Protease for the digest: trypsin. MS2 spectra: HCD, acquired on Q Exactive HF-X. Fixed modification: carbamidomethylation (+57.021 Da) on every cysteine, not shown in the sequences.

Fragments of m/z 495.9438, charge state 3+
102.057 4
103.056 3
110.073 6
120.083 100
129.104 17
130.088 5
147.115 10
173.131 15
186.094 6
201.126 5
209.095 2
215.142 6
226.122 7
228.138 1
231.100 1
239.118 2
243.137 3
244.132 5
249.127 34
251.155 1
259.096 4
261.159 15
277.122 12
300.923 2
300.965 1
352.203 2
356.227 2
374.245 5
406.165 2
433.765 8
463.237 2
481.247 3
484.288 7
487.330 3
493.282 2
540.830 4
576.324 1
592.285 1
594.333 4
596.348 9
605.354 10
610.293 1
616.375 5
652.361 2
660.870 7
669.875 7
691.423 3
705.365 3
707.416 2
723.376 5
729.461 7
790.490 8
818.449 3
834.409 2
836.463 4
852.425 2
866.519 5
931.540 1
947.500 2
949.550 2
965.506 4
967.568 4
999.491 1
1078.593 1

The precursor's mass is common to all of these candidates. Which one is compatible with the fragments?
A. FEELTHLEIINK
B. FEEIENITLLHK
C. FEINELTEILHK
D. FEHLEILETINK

A, namely FEELTHLEIINK.

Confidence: 0.99
Peak annotations: 147.115 is y1; 261.159 is y2; 374.245 is y3; 487.330 is y4; 616.375 is y5; 729.461 is y6; 866.519 is y7; 433.765 is y7^2; 967.568 is y8; 484.288 is y8^2; 540.830 is y9^2; 605.354 is y10^2; 669.875 is y11^2; 277.122 is b2; 406.165 is b3; 999.491 is b8; 129.104 is y1-18; 130.088 is y1-17; 244.132 is y2-17; 356.227 is y6-18^2; 949.550 is y8-18; 596.348 is y10-18^2; 660.870 is y11-18^2; 249.127 is a2; 215.142 is int(LT); 228.138 is int(IN); 231.100 is int(EE-28); 239.118 is int(TH); 243.137 is int(EL); 251.155 is int(HL); 259.096 is int(EE); 352.203 is int(LTH); 481.247 is int(ELTH); 493.282 is int(HLEI); 102.057 is imm. E; 110.073 is imm. H; 120.083 is imm. F